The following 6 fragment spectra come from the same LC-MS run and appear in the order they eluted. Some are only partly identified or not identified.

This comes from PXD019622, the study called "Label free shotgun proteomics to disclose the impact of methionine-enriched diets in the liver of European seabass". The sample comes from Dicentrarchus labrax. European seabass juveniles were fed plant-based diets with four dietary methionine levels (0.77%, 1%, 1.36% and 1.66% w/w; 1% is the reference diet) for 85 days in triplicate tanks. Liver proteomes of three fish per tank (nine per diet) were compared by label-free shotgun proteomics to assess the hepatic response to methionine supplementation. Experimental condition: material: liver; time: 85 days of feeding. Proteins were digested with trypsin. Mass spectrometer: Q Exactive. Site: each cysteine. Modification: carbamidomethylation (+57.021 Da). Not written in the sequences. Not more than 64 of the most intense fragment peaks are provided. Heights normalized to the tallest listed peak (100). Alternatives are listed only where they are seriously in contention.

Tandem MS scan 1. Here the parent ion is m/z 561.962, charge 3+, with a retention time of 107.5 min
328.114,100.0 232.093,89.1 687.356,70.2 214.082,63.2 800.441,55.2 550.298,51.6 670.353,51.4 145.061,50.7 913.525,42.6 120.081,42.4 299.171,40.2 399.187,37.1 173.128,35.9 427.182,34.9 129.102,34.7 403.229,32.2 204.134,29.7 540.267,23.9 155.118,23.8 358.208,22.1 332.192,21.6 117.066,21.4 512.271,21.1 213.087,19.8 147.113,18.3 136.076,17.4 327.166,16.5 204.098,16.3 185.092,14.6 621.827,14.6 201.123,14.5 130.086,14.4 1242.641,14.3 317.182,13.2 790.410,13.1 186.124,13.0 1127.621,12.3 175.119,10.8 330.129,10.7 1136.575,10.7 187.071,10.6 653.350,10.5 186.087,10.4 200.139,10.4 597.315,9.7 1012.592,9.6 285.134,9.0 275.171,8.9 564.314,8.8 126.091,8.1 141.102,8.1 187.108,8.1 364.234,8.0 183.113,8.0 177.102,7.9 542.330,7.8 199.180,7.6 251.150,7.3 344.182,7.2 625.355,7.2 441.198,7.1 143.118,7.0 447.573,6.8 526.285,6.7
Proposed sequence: unidentified
Precursor neutral mass: 1682.864 Da

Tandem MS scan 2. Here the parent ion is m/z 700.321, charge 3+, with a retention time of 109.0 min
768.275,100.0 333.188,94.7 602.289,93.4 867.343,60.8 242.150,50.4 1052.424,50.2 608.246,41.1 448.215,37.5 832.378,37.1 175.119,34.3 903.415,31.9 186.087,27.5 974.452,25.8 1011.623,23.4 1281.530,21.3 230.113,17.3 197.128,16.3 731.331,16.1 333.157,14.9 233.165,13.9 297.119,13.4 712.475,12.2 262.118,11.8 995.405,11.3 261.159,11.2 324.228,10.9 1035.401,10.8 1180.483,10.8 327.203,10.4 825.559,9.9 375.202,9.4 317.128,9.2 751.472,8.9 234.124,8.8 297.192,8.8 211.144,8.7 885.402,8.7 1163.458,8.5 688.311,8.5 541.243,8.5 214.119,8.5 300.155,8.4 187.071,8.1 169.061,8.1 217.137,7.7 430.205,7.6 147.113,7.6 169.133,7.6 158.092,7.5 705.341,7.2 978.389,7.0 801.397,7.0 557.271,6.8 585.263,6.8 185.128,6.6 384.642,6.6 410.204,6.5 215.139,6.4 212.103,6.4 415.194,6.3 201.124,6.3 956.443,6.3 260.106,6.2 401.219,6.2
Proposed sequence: unidentified
Precursor neutral mass: 2097.941 Da

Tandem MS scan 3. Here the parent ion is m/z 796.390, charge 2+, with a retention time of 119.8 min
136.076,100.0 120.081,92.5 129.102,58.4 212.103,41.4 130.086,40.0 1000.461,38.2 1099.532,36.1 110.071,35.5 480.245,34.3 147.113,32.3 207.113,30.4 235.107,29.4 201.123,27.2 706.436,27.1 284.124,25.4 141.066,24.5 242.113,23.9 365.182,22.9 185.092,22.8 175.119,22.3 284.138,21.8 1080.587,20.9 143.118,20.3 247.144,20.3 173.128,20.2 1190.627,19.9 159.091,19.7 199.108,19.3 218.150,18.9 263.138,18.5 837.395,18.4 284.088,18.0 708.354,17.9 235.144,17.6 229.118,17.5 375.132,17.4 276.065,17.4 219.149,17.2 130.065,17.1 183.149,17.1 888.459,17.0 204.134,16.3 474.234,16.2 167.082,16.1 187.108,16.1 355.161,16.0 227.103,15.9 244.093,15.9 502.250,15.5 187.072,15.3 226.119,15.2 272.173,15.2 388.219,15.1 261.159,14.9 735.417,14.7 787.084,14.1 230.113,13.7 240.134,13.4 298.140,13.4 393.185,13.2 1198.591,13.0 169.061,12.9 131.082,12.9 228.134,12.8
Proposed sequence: unidentified
Precursor neutral mass: 1590.765 Da

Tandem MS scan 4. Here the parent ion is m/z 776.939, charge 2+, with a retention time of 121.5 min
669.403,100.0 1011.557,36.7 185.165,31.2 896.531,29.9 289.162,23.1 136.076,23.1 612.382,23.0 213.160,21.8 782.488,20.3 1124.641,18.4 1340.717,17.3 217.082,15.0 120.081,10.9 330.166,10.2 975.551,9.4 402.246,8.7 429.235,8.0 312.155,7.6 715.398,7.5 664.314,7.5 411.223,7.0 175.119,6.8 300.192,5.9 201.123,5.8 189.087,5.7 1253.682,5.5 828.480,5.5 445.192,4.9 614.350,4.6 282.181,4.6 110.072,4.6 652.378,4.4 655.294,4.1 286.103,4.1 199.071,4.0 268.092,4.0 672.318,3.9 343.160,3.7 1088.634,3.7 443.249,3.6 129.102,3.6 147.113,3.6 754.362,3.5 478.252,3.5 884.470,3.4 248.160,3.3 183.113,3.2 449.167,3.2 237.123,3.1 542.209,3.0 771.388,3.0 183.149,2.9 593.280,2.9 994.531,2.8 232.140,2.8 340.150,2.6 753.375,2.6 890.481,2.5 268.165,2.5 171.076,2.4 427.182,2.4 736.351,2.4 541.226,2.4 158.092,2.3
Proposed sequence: VLSELDNIGPLLGGR (prob. 99%)
Theoretical neutral mass: 1551.8621 Da
Precursor neutral mass: 1551.863 Da
Ion assignments: 158.092 (y1-NH3), 175.119 (y1), 183.113 (int LS-H2O), 185.165 (a2), 201.123 (int LS), 213.160 (b2), 232.140 (y2), 268.165 (int IGP), 282.181 (b3-H2O), 289.162 (y3), 300.192 (b3), 312.155 (int LSE-H2O), 330.166 (int LSE), 343.160 (int LDN), 402.246 (y4), 411.223 (b4-H2O), 429.235 (b4), 443.249 (int LSEL), 445.192 (int SELD), 612.382 (y6), 652.378 (y7-NH3), 669.403 (y7), 753.375 (b7-H2O), 754.362 (b7-NH3), 771.388 (b7), 782.488 (y8), 884.470 (b8), 896.531 (y9), 994.531 (y10-NH3), 1011.557 (y10), 1124.641 (y11), 1253.682 (y12), 1340.717 (y13)
Probable co-eluting peptide: DTSYLFITGPDVVK, 2+, precursor 777.91. Ions: 147.113 (y1), 217.082 (b2), 614.350 (y6), 715.398 (y7), 828.480 (y8), 975.551 (y9), 1088.634 (y10)

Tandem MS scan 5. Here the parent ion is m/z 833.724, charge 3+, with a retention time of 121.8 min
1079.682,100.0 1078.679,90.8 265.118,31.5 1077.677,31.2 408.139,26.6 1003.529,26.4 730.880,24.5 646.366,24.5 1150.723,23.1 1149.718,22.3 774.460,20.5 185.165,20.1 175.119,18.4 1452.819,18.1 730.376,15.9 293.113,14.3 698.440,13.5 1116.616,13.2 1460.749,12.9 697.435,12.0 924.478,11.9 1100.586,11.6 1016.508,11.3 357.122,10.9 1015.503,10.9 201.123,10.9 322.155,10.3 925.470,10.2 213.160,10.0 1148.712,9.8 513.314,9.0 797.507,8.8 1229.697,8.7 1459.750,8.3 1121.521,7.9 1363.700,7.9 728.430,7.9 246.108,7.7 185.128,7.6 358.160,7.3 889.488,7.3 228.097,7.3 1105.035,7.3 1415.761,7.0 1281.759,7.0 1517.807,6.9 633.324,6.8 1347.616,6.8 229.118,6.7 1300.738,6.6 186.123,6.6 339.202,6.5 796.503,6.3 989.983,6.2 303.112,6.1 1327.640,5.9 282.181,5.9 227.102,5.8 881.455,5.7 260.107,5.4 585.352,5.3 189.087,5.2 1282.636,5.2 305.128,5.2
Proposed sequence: YEDLEDSMTDALINDKPQFVR (prob. 90%)
Theoretical neutral mass: 2498.1635 Da
Protein: Transient receptor potential cation channel subfamily M member 4 (trpm4a, A0A8P4KMC1)
Protein positions: 456-476
Precursor neutral mass: 2498.150 Da
Ion assignments: 175.119 (y1), 265.118 (a2), 293.113 (b2), 358.160 (int EDL), 408.139 (b3), 646.366 (y5), 774.460 (y6), 889.488 (y7), 989.983 (y17^2), 1003.529 (y8), 1116.616 (y9), 1229.697 (y10), 1300.738 (y11), 1415.761 (y12)

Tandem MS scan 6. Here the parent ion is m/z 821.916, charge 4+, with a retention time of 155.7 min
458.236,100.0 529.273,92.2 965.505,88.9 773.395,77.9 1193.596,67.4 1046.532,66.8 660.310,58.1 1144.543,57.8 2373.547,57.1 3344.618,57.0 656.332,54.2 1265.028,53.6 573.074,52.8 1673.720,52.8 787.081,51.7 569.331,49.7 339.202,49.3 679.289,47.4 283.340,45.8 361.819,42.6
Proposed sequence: no peptide assigned
Precursor neutral mass: 3283.635 Da